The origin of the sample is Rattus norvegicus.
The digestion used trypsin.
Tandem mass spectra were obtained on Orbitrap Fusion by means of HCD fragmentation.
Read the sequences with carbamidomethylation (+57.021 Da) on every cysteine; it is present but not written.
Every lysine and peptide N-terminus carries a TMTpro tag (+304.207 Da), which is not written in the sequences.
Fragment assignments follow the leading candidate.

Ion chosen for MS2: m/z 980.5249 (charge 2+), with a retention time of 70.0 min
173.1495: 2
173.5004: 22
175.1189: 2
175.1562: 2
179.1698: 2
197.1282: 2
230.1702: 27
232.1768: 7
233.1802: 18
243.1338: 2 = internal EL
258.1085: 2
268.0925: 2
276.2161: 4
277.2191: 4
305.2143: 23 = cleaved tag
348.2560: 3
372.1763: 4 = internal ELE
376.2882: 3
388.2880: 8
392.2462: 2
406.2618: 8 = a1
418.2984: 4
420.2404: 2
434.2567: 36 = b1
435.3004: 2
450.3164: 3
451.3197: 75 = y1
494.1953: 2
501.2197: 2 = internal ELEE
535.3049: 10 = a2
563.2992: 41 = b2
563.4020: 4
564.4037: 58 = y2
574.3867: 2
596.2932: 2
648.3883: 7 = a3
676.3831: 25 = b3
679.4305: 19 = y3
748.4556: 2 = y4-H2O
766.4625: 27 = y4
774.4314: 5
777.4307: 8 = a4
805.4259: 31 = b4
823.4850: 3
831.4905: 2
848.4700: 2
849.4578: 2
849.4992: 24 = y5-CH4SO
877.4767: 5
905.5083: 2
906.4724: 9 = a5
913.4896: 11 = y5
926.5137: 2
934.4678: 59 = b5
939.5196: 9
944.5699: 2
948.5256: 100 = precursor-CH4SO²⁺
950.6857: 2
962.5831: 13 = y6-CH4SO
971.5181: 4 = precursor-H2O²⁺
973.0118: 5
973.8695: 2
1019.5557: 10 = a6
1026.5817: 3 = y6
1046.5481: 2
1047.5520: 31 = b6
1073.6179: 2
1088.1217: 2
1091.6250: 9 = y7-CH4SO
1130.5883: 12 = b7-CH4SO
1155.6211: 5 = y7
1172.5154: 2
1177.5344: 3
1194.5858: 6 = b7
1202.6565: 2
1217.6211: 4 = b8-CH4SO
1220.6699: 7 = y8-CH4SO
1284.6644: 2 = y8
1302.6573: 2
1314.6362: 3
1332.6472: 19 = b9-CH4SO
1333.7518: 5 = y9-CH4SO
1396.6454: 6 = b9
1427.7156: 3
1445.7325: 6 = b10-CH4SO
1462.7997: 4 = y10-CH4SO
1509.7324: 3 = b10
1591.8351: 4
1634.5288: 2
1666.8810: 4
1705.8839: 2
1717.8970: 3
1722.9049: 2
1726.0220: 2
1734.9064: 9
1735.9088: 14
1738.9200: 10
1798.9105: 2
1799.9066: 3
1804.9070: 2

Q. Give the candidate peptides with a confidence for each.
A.
1. EELEELM[+15.9949]SDIK (0.99)

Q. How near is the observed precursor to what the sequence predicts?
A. theoretical_mz=980.5257; error=-0.8 ppm.